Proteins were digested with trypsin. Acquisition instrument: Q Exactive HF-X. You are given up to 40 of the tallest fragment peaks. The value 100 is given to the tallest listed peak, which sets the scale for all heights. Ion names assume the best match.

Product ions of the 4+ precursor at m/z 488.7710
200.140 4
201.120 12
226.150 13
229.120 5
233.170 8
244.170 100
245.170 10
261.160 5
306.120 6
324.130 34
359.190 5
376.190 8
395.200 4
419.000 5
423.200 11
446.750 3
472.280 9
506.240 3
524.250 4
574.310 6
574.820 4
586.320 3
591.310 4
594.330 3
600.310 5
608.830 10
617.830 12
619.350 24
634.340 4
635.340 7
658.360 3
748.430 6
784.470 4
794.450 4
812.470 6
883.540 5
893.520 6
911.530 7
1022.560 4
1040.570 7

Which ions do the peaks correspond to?
* 244.170 = y2 +PK
* 359.190 = y3 +D
* 472.280 = y4 +L
* 619.350 = y5 +F
* 608.830 = y11^2+
* 324.130 = b3 +GHE
* 423.200 = b4 +V
* 524.250 = b5 +T
* 446.750 = b8^2+ +VLR
* 574.310 = b11^2+ +PSA
* 617.830 = b12^2+ +S
* 306.120 = b3-H2O
* 506.240 = b5-H2O
* 658.360 = b13-H2O^2+
* 229.120 = int(EV)
* 261.160 = int(FL)

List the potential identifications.
GHEVTVLRPSASVFLDPK (confidence 0.99)